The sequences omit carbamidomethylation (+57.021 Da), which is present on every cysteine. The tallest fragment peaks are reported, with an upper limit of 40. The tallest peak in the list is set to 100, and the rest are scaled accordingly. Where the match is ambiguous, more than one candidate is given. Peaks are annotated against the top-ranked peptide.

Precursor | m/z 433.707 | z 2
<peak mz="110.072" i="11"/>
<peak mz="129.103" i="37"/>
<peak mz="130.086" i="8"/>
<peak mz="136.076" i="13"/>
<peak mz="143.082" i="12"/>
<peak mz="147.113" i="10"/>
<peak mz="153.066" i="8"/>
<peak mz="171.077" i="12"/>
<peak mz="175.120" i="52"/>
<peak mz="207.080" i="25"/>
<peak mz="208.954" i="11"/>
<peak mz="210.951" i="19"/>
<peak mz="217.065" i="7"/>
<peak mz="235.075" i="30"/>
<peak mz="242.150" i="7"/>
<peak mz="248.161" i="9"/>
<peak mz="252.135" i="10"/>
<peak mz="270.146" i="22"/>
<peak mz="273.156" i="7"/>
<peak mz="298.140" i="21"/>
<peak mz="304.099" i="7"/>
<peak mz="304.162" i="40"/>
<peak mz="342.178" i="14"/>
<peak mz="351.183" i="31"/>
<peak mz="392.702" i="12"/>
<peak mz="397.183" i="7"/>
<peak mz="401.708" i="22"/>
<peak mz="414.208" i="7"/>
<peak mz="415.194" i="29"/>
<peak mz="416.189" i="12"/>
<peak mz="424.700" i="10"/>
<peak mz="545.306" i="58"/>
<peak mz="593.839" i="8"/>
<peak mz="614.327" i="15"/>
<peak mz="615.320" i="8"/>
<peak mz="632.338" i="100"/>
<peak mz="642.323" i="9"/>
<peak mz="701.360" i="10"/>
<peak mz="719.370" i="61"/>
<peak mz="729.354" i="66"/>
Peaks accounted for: 175.120 y1; 304.162 y2; 545.306 y4; 273.156 y4 2+; 632.338 y5; 719.370 y6; 235.075 b2; 414.208 y3-H2O; 415.194 y3-NH3; 614.327 y5-H2O; 701.360 y6-H2O; 351.183 y6-H2O 2+; 171.077 b2-CH4SO; 217.065 b2-H2O; 304.099 b3-H2O; 207.080 a2; 401.708 precursor-CH4SO 2+; 424.700 precursor-H2O 2+; 242.150 internal-LQ
Candidates:
- M(+15.99)SSLQER - 0.99
PTMs: oxidation on M1 | Monoisotopic mass: 865.3964 Da | Species: Homo sapiens | Measured neutral mass: 865.399 Da | Stretches of unproven order: L4-Q5

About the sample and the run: Taxon: Homo sapiens. The sample was digested using trypsin. For these spectra the fragmentation method was HCD.